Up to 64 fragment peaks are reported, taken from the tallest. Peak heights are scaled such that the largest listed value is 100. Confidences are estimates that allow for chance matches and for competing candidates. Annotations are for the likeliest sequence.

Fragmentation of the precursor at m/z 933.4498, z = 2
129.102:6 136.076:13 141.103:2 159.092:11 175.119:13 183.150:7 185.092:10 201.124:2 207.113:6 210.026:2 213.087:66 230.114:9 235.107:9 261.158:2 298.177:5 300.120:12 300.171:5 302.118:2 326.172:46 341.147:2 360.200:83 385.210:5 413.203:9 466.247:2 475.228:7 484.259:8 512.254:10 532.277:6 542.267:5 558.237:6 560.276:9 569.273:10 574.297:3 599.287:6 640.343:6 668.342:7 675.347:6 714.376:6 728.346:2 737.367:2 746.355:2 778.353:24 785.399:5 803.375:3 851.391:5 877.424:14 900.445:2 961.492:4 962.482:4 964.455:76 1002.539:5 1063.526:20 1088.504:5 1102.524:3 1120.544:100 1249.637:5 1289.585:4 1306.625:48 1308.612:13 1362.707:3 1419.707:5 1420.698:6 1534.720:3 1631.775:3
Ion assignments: y1 +R = 175.119, y3 +GQ = 360.200, y4 +D = 475.228, y5 +V = 574.297, y6 +T = 675.347, y7 +C = 778.353, y8 +V = 877.424, y9 +S = 964.455, y10 +V = 1063.526, y11 +G = 1120.544, y12 +W = 1306.625, y13 +L = 1419.707, y15 +PD = 1631.775, b2 +FS = 235.107, b5 +PDL = 560.276, b6 +W = 746.355, b7 +G = 803.375, y11-H2O = 1102.524, y12-NH3 = 1289.585, b5-H2O = 542.267, b6-H2O = 728.346, a2 = 207.113, a5 = 532.277, SP internal = 185.092, TV internal = 201.124, PD internal = 213.087, SPD internal = 300.120, LW internal = 300.171, PDL internal = 326.172, SPDL internal = 413.203, PDLW internal = 512.254, PDLWG internal = 569.273, PDLWGV internal = 668.342, Imm-W = 159.092
Likeliest peptide: FSPDLWGVSVCTVDGQR
Confidence in the match: confident
Close rivals: none in contention
PTMs: none; Chemical formula: C82H124N22O26S; Calculated monoisotopic mass: 1864.8778 Da; Mass error: +3.9 ppm; Intensity explained: 81%

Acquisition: The digesting enzyme was trypsin. Acquisition was done on Q Exactive.